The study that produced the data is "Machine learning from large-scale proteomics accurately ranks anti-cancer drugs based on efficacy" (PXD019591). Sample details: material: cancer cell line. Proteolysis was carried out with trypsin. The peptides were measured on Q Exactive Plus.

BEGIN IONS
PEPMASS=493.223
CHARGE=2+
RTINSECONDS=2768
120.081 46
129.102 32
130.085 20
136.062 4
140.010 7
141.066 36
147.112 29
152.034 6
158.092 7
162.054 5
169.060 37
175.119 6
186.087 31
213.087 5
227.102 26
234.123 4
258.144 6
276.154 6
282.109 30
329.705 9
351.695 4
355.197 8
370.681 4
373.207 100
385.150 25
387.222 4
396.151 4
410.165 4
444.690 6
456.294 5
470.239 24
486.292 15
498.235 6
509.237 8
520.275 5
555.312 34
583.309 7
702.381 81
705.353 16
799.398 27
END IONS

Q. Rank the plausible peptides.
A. ANFS(+79.97)LPEK
Estimated probability: 0.99

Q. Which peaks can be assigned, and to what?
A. 147.112 = y1, 276.154 = y2, 373.207 = y3, 486.292 = y4, 186.087 = b2, 129.102 = y1-H2O, 130.085 = y1-NH3, 258.144 = y2-H2O, 355.197 = y3-H2O, 555.312 = y5-H3PO4, 702.381 = y6-H3PO4, 351.695 = y6-H3PO4++, 169.060 = b2-NH3, 158.092 = a2, 227.102 = internal-PE, 120.081 = immonium F

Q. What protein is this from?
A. Heterogeneous nuclear ribonucleoprotein U-like protein 2 (HNRNPUL2, Q1KMD3), residues 594 to 601.

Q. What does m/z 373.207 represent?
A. The m/z 373.207 peak is y3, meaning the last 3 residues (PEK), charge 1+.